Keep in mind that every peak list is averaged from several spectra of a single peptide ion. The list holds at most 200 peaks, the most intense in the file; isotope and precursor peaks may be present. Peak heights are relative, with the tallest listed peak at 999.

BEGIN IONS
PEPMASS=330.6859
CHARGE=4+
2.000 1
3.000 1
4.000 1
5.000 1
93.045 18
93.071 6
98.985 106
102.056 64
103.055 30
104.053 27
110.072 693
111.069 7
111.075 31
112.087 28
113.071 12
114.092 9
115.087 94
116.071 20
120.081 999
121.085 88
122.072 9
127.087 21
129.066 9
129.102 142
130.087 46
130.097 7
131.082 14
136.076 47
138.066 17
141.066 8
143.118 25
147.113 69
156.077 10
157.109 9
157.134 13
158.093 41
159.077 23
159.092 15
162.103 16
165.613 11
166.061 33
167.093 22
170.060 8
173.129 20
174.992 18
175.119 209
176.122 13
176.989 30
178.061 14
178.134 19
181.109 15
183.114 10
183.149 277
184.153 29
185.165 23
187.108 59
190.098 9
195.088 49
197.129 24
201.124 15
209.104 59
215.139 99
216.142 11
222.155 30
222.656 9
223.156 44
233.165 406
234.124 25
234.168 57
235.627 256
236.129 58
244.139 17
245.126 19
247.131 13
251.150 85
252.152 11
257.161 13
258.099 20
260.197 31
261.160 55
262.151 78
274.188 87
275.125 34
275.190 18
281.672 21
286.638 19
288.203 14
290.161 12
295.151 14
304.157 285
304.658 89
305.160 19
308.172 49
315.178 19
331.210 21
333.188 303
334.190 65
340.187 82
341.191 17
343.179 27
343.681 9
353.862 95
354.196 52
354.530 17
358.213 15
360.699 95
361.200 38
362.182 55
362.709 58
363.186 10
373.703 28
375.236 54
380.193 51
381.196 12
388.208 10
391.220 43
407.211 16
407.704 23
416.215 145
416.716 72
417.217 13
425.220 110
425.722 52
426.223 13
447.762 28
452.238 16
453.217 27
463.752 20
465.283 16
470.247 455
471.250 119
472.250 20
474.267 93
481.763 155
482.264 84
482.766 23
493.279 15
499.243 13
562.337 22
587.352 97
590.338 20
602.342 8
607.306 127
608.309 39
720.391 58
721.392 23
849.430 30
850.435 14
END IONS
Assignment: FIPIELHHASR - 0.99
Formula: C61H94N18O15
Calculated mass: 1318.7146 Da
Bond coverage: 9 of 10
Protein: Uncharacterized protein YddH (yddH, P76121)
Residues: 4-14
Organism: Escherichia coli
Peaks accounted for:
mz,ion
120.081,immonium F
110.072,immonium H
470.247,y4
233.165,a2
333.188,y3
304.157,y5²⁺
235.627,y4²⁺
175.119,y1
481.763,y8²⁺
416.215,y7-H2O²⁺
607.306,y5
471.250,y4 iso1
425.220,y7²⁺
360.699,y6²⁺
353.862,y9³⁺
304.658,y5²⁺ iso1
121.085,immonium F iso1
251.150,internal LH
482.264,y8²⁺ iso1
340.187,internal PIE
262.151,y2
416.716,y7-H2O²⁺ iso1
334.190,y3 iso1
102.056,immonium E
209.104,internal HA
720.391,y6
236.129,y4²⁺ iso1
234.168,a2 iso1
362.182,internal ELH-H2O
261.160,b2
425.722,y7²⁺ iso1
354.196,y9³⁺ iso1
380.193,internal ELH
223.156,internal LH-CO
158.093,y1-NH3
608.309,y5 iso1
361.200,y6²⁺ iso1
275.125,internal HH
111.075,immonium H iso1
849.430,y7
112.087,immonium R-NH3
453.217,y4-NH3
482.766,y8²⁺ iso2
721.392,y6 iso1
159.077,internal AS
472.250,y4 iso2
590.338,internal PIELH
315.178,y3-H2O
245.126,y2-NH3
305.160,y5²⁺ iso2
244.139,y2-H2O
354.530,y9³⁺ iso2
341.191,internal PIE iso1
452.238,y4-H2O
493.279,internal IELH
358.213,b3
181.109,internal HA-CO
850.435,y7 iso1
131.082,internal AS-CO
295.151,y5-H2O²⁺
247.131,internal HH-CO
417.217,y7-H2O²⁺ iso2
426.223,y7²⁺ iso2
176.122,y1 iso1
381.196,internal ELH iso1
252.152,internal LH iso1
388.208,internal LHH
363.186,internal ELH-H2O iso1
157.109,y1-H2O
141.066,internal AS-H2O

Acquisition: In terms of species, the sample is from Escherichia coli. Precursor fragmentation: HCD.